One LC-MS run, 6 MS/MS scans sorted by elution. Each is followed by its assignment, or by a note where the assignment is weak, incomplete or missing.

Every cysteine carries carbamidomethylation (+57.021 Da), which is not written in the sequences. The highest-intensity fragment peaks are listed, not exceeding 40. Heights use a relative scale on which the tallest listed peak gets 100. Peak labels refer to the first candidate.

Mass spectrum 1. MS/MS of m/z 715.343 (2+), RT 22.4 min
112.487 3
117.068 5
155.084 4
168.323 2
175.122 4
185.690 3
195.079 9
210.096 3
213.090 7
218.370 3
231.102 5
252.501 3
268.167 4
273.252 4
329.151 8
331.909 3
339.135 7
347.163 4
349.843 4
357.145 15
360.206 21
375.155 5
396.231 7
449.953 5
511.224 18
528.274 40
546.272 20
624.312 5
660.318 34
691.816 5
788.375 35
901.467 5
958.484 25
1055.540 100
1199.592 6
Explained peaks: 175.122: y1 | 360.206: y3 | 546.272: y5 | 660.318: y6 | 788.375: y7 | 901.467: y8 | 958.484: y9 | 1055.540: y10 | 528.274: y10^2 | 1199.592: y12 | 231.102: b2 | 375.155: b4 | 213.090: b2-H2O | 357.145: b4-H2O | 511.224: b6-H2O | 624.312: b7-H2O | 347.163: a4 | 155.084: PG internal | 396.231: PGLQ internal
What it could be:
1. ETGSPGLQNGEGQR (99%)
Modifications: none | Protein match: Dematin (DMTN, Q08495) | Measured neutral mass: 1428.671 Da

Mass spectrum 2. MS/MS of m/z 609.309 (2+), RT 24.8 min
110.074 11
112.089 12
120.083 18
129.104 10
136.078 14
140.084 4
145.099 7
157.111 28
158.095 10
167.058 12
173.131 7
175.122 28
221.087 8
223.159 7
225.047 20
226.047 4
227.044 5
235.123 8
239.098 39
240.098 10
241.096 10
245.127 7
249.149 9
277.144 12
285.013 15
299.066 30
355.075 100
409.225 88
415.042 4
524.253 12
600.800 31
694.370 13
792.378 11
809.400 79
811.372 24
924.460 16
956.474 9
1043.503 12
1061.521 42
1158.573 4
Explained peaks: 175.122: y1 | 409.225: y3 | 524.253: y4 | 811.372: y7 | 924.460: y8 | 1061.521: y9 | 694.370: b6 | 809.400: b7 | 956.474: b8 | 1043.503: b9 | 157.111: y1-H2O | 158.095: y1-NH3 | 245.127: y2-NH3 | 277.144: b2-NH3 | 792.378: b7-NH3 | 600.800: precursor-NH3^2 | 110.074: H immonium | 112.089: R-NH3 immonium | 120.083: F immonium
What it could be:
1. RHLSAEDFSR (99%)
Modifications: none | Protein match: Dematin (DMTN, Q08495) | Measured neutral mass: 1216.603 Da

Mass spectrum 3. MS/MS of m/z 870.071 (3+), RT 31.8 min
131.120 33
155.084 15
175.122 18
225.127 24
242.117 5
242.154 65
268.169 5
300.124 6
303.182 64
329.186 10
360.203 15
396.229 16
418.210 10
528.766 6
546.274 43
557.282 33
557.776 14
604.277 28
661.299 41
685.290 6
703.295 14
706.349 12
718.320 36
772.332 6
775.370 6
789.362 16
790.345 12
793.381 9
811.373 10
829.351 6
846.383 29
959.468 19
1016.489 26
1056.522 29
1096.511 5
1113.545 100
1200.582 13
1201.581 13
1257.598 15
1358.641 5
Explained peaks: 418.210: y4 | 604.277: y6 | 718.320: y7 | 846.383: y8 | 959.468: y9 | 1016.489: y10 | 1113.545: y11 | 1200.582: y12 | 1257.598: y13 | 1358.641: y14 | 242.154: b2 | 329.186: b3 | 706.349: b6 | 793.381: b7 | 829.351: y8-NH3 | 1096.511: y11-NH3 | 225.127: b2-NH3 | 775.370: b7-H2O | 155.084: PG internal | 242.117: PSG internal | 268.169: PGL internal | 396.229: PGLQ internal | 1201.581: y12 M+1
What it could be:
1. LQSTEFSPSGSETGSPGLQNGEGQ[Deamidated]RG (98%)
Modifications: deamidation on Q24 | Protein match: Dematin (DMTN, Q08495) | Measured neutral mass: 2607.191 Da

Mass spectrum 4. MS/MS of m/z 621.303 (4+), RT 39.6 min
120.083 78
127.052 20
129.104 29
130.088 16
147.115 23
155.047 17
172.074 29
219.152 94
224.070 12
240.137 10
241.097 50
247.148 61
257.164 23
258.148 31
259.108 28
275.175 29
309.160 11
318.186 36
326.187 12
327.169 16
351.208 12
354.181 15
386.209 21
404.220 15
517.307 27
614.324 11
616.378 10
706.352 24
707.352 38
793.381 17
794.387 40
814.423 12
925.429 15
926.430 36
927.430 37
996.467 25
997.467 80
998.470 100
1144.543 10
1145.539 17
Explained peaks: 147.115: y1 | 351.208: y3 | 706.352: y6 | 793.381: y7 | 129.104: y1-H2O | 130.088: y1-NH3 | 318.186: VFA internal | 120.083: F immonium
What it could be:
1. [Acetyl]-RHLSAEDFSRVFAMSPEEFGK (90%)
Modifications: acetylation on the N-terminus | Protein match: Dematin (DMTN, Q08495) | Measured neutral mass: 2481.183 Da

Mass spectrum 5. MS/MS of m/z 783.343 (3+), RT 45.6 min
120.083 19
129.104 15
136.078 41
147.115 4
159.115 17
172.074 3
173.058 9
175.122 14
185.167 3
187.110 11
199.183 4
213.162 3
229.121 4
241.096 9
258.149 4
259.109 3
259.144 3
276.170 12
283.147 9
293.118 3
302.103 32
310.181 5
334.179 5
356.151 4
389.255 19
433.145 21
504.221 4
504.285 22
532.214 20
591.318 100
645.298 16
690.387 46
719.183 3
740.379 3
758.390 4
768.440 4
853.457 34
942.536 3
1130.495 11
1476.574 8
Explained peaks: 175.122: y1 | 276.170: y2 | 389.255: y3 | 504.285: y4 | 591.318: y5 | 690.387: y6 | 853.457: y7 | 758.390: b7 | 259.144: y2-NH3 | 740.379: b7-H2O | 159.115: VS-CO internal | 173.058: DG internal | 185.167: VL-CO internal | 187.110: VS internal | 213.162: VL internal | 229.121: LD internal | 136.078: Y immonium
What it could be:
1. GEMVLLDGGCESSCYVSDITR (90%)
Modifications: only the fixed ones | Protein match: Xaa-Pro aminopeptidase 3 (XPNPEP3, Q9NQH7) | Measured neutral mass: 2347.007 Da

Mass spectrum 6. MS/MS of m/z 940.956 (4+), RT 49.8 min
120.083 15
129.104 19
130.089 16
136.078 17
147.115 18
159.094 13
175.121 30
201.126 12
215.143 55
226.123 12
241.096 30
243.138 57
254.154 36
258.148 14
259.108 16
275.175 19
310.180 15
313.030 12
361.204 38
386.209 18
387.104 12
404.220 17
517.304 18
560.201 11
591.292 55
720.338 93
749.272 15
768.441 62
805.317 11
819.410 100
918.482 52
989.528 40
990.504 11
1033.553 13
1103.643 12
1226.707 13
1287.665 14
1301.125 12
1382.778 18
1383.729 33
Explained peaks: 175.121: y1 | 361.204: y2 | 591.292: y4 | 720.338: y5 | 819.410: y6 | 918.482: y7 | 989.528: y8 | 1383.729: y12 | 201.126: SL internal | 215.143: IE-CO internal | 226.123: QP internal | 243.138: IE internal | 136.078: Y immonium | 159.094: W immonium
What it could be:
1. PAAQPPDPN[Deamidated]QPAKIETDYWPCPPSLAVVETEWR (25%)
2. PAAQPPDPNQPAKIETDYWPCPPSLAVVETEWR with an M+1 precursor (10%)
3. PAAQ[Deamidated]PPDPNQPAKIETDYWPCPPSLAVVETEWR (10%)
4. PAAQPPDPNQ[Deamidated]PAKIETDYWPCPPSLAVVETEWR (10%)
5. another sequence or form (45%)
Measured neutral mass: 3759.795 Da

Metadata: Origin (species): Homo sapiens. Fragmented by HCD.